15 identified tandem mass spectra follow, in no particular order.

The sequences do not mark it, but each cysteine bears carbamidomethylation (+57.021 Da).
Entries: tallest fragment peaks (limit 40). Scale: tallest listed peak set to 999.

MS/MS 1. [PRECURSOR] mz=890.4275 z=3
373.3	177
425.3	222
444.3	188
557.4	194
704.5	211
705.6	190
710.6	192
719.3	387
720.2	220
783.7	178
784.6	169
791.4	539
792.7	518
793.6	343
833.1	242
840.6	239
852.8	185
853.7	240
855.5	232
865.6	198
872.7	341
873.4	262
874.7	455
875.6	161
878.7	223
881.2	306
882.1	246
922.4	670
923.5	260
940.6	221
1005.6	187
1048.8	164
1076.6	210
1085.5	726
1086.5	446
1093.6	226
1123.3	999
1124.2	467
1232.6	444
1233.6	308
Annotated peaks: 704.5 = y6 | 791.4 = y7 | 922.4 = y8 | 1085.5 = y9 | 1232.6 = y10 | 833.1 = y14++ | 1123.3 = y19++ | 852.8 = y22+++ | 425.3 = b4 | 1005.6 = b9 | 719.3 = b13++ | 792.7 = b14++ | 874.7 = b15++ | 557.4 = y5-H2O | 865.6 = b15-H2O++ | 923.5 = y8 iso1 | 1086.5 = y9 iso1 | 1233.6 = y10 iso1
Top candidate: IPVDPKPEEPTSFFYMSEDALEK
P(correct): 90%

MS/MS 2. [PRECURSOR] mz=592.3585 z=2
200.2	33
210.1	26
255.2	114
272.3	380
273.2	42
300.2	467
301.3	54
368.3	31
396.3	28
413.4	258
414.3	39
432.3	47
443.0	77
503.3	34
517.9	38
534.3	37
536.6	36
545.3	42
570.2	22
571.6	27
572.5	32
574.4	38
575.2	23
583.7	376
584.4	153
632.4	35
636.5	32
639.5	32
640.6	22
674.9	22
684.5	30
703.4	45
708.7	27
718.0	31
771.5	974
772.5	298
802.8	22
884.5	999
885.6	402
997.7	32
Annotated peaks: 432.3 = y4 | 545.3 = y5 | 771.5 = y7 | 884.5 = y8 | 443.0 = y8++ | 997.7 = y9 | 300.2 = b2 | 413.4 = b3 | 639.5 = b5 | 200.2 = y2-H2O | 272.3 = a2 | 583.7 = prec-H2O++ | 772.5 = y7 iso1 | 885.6 = y8 iso1
Top candidate: WILPELTLAK
P(correct): 99%

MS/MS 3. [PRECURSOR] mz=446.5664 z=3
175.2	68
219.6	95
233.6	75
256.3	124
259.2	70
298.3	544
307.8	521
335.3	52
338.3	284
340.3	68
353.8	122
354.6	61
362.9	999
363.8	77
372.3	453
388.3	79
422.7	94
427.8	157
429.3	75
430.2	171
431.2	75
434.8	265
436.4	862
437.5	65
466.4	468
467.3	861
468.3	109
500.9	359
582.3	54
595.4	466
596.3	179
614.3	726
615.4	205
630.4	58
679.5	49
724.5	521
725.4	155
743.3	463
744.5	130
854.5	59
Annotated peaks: 175.2 = y1 | 338.3 = y2 | 467.3 = y3 | 614.3 = y4 | 307.8 = y4++ | 743.3 = y5 | 372.3 = y5++ | 256.3 = b2 | 466.4 = b4 | 595.4 = b5 | 298.3 = b5++ | 724.5 = b6 | 362.9 = b6++ | 436.4 = b7++ | 500.9 = b8++ | 335.3 = b3-H2O | 353.8 = b6-H2O++ | 468.3 = y3 iso1 | 615.4 = y4 iso1 | 725.4 = b6 iso1 | 744.5 = y5 iso1
Top candidate: RVPLEEFEYR
P(correct): 99%

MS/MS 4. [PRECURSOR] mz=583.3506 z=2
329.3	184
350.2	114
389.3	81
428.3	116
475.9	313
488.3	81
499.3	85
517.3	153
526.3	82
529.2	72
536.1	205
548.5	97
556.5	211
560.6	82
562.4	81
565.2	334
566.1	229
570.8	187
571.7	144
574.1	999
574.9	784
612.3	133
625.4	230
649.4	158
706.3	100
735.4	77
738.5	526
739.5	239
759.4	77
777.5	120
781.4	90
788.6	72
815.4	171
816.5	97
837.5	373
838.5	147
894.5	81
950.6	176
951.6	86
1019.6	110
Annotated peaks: 488.3 = y4 | 625.4 = y5 | 738.5 = y6 | 837.5 = y7 | 950.6 = y8 | 475.9 = y8++ | 526.3 = y9++ | 329.3 = b3 | 428.3 = b4 | 1019.6 = b9 | 574.1 = prec-H2O++ | 739.5 = y6 iso1 | 838.5 = y7 iso1 | 951.6 = y8 iso1
Top candidate: NTLVIHDLLK
P(correct): 99%

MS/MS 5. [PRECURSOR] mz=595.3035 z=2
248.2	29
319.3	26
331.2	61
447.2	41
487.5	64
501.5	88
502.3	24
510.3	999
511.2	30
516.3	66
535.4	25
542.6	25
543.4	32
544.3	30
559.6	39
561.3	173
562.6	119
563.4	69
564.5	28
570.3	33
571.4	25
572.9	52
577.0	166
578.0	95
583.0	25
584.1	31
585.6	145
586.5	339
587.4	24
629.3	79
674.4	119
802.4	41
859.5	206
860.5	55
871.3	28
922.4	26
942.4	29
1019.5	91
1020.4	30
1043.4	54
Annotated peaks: 248.2 = y2 | 319.3 = y3 | 447.2 = y4 | 561.3 = y5 | 674.4 = y6 | 802.4 = y7 | 859.5 = y8 | 1019.5 = y9 | 510.3 = y9++ | 331.2 = b3 | 516.3 = b5 | 629.3 = b6 | 871.3 = b8 | 942.4 = b9 | 1043.4 = b10 | 586.5 = prec-H2O++ | 860.5 = y8 iso1 | 1020.4 = y9 iso1
Top candidate: AVCGQINQATK
P(correct): 99%

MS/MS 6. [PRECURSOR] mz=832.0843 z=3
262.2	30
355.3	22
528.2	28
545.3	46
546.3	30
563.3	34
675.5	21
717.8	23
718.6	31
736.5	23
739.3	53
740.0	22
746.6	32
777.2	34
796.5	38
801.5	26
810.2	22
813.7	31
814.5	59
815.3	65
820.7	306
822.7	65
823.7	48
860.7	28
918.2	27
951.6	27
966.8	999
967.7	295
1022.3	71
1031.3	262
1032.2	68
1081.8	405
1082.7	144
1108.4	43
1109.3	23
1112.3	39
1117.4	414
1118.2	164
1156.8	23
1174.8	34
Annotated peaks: 860.7 = y15++ | 918.2 = y16++ | 966.8 = y17++ | 1031.3 = y18++ | 1081.8 = y19++ | 1117.4 = y20++ | 262.2 = b2 | 563.3 = b5 | 545.3 = b5-H2O
Top candidate: FNATEPDELGLEESDVINVFKK
P(correct): 90%

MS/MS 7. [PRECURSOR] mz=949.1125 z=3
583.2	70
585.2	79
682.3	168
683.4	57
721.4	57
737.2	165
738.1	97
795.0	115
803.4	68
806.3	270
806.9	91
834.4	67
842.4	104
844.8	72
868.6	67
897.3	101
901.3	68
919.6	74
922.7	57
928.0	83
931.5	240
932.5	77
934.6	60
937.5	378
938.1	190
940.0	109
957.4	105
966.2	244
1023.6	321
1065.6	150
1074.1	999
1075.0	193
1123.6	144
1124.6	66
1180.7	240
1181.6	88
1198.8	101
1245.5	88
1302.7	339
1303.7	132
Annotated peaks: 737.2 = y12++ | 795.0 = y13++ | 844.8 = y14++ | 966.2 = y16++ | 1023.6 = y17++ | 1074.1 = y18++ | 1123.6 = y19++ | 1180.7 = y20++ | 1245.5 = y21++ | 1302.7 = y22++ | 583.2 = b5-NH3 | 682.3 = b6-NH3 | 897.3 = b8-H2O | 683.4 = b6-NH3 iso1
Top candidate: QLDENVTDENVDNEQNSLEQSLRR
P(correct): 90%

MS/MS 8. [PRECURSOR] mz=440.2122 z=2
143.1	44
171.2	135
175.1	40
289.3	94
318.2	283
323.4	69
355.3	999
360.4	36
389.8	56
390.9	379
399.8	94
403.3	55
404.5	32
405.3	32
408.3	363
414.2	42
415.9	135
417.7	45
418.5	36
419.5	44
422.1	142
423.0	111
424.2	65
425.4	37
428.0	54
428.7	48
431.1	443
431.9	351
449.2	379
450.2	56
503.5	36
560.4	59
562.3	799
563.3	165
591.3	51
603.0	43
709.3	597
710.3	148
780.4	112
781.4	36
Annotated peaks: 175.1 = y1 | 289.3 = y2 | 449.2 = y3 | 562.3 = y4 | 709.3 = y5 | 355.3 = y5++ | 780.4 = y6 | 390.9 = y6++ | 171.2 = b2 | 318.2 = b3 | 591.3 = b5 | 143.1 = a2 | 403.3 = a4 | 431.1 = prec-H2O++ | 450.2 = y3 iso1 | 563.3 = y4 iso1 | 710.3 = y5 iso1 | 781.4 = y6 iso1
Top candidate: VAM[+15.9949]LCNR
P(correct): 99%

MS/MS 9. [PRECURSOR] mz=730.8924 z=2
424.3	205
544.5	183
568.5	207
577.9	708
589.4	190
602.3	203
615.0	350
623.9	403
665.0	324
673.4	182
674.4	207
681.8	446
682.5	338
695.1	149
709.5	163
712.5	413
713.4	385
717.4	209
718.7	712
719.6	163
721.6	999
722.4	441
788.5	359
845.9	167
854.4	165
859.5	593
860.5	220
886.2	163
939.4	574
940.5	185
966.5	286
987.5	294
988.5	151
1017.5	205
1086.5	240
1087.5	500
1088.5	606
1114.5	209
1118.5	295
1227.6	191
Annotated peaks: 589.4 = y5 | 717.4 = y6 | 788.5 = y7 | 859.5 = y8 | 987.5 = y9 | 1118.5 = y10 | 623.9 = y11++ | 674.4 = y12++ | 602.3 = b5 | 673.4 = b6 | 1114.5 = b10 | 1227.6 = b11 | 854.4 = b8-H2O | 1086.5 = a10 | 721.6 = prec-H2O++ | 860.5 = y8 iso1 | 988.5 = y9 iso1
Top candidate: LTQMQAAQEIISK
P(correct): 99%

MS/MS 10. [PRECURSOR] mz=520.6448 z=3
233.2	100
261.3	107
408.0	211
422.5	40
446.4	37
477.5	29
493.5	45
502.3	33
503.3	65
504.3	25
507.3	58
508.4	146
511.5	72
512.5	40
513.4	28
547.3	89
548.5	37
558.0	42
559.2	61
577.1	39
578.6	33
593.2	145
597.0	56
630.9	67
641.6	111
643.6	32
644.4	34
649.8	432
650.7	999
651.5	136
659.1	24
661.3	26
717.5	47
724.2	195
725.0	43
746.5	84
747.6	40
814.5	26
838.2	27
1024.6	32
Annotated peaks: 446.4 = y4 | 547.3 = y5 | 717.5 = y7 | 814.5 = y8 | 408.0 = y8++ | 1024.6 = y10 | 577.1 = y11++ | 650.7 = y12++ | 724.2 = y13++ | 261.3 = b2 | 746.5 = b6 | 422.5 = b7++ | 507.3 = b9++ | 558.0 = b10++ | 641.6 = y12-H2O++ | 233.2 = a2 | 508.4 = a4 | 548.5 = y5 iso1 | 747.6 = b6 iso1
Top candidate: IFFKPLPGLTLEGK
P(correct): 99%

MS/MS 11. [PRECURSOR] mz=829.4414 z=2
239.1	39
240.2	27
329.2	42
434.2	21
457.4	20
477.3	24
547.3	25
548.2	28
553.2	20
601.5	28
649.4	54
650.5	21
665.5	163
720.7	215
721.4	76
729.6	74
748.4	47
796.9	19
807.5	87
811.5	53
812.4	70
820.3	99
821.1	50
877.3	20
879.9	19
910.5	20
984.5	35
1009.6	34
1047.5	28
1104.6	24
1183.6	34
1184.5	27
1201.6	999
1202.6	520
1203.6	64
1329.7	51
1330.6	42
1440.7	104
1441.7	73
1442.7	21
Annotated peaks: 477.3 = y5 | 548.2 = y6 | 649.4 = y7 | 748.4 = y8 | 877.3 = y9 | 1047.5 = y11 | 1104.6 = y12 | 1201.6 = y13 | 601.5 = y13++ | 1329.7 = y14 | 665.5 = y14++ | 329.2 = b3 | 457.4 = b4 | 910.5 = b9 | 1009.6 = b10 | 1440.7 = b15 | 1183.6 = y13-H2O | 720.7 = y15-H2O++ or b15++ | 820.3 = prec-H2O++ | 1202.6 = y13 iso1 | 1330.6 = y14 iso1 | 1441.7 = b15 iso1
Top candidate: TVQKPGGLEVTAGSDAK
P(correct): 99%

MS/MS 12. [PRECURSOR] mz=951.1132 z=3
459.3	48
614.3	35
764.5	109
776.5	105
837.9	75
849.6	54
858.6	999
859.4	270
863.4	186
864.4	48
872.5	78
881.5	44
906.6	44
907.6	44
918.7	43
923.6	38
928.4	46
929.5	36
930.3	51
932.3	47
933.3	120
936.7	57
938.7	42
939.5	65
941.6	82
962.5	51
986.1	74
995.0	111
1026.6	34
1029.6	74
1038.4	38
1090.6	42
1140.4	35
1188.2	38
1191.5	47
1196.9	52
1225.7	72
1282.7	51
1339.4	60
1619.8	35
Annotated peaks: 459.3 = y4 | 776.5 = y7 | 863.4 = y8 | 962.5 = y9 | 1090.6 = y10 | 1191.5 = y11 | 1026.6 = y18++ | 881.5 = b15++ | 995.0 = b17++ | 1038.4 = b18++ | 1140.4 = b20++ | 1196.9 = b21++ | 1225.7 = b22++ | 1282.7 = b23++ | 1339.4 = b24++ | 872.5 = b15-H2O++ | 986.1 = b17-H2O++ | 1029.6 = b18-H2O++ | 864.4 = y8 iso1
Top candidate: ITNDAREDEMEENLTQVSGM[+15.9949]LGNLR
P(correct): 90%

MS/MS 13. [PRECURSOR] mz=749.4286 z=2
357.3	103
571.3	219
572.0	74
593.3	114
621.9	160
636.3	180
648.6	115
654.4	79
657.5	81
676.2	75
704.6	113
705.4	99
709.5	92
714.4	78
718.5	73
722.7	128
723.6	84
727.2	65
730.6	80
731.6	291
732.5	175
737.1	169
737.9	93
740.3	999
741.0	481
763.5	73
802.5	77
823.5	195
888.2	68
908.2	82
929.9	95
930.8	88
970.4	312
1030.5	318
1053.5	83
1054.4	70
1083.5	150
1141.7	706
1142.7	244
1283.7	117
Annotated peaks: 802.5 = y7 | 1141.7 = y10 | 621.9 = y11++ | 657.5 = y12++ | 357.3 = b4 | 648.6 = y12-H2O++ | 571.3 = y5-H2O or y10++ | 740.3 = prec-H2O++ | 1142.7 = y10 iso1
Top candidate: AIATPLEVNTVIEK
P(correct): 90%

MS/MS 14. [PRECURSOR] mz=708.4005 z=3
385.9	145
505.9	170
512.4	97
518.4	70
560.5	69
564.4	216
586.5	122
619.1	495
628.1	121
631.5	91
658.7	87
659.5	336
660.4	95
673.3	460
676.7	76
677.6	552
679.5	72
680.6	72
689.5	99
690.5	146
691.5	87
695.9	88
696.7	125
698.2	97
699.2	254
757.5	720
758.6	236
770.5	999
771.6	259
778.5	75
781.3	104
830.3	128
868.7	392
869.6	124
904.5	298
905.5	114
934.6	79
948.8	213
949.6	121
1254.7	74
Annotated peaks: 560.5 = y6 | 673.3 = y7 | 770.5 = y8 | 385.9 = y8++ | 1254.7 = b12 | 628.1 = b12++ | 677.6 = b13++ | 904.5 = b18++ | 512.4 = y11-H2O++ | 778.5 = b7-NH3 | 619.1 = b12-H2O++ | 771.6 = y8 iso1
Top candidate: IIPELNDSSITAVPISVGGIK
P(correct): 90%

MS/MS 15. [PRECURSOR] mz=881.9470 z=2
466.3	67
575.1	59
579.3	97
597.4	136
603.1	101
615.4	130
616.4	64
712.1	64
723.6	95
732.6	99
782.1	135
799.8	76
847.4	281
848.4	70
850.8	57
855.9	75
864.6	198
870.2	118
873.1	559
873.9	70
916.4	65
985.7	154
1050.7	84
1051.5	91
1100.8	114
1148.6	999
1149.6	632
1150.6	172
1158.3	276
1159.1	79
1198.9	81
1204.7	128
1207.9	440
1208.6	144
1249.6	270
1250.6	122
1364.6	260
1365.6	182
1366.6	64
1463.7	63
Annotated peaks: 847.4 = y8 | 1051.5 = y10 | 1148.6 = y11 | 575.1 = y11++ | 1249.6 = y12 | 1364.6 = y13 | 1463.7 = y14 | 732.6 = y14++ | 782.1 = y15++ | 615.4 = b6 | 916.4 = b9 | 597.4 = b6-H2O | 873.1 = prec-H2O++ | 616.4 = b6 iso1 | 848.4 = y8 iso1 | 1149.6 = y11 iso1 | 1250.6 = y12 iso1 | 1365.6 = y13 iso1
Top candidate: LSVVDTPGFSEALNGEK
P(correct): 90%

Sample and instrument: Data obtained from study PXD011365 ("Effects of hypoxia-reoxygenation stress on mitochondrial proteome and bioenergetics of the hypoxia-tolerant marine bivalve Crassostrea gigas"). Source organism: Magallana gigas. The sample: material: gill mitochondria; extract: phosphoprotein-enriched mitochondrial proteins. The digesting enzyme was trypsin. Fragments were measured at unit resolution, so match them within 0.5 m/z.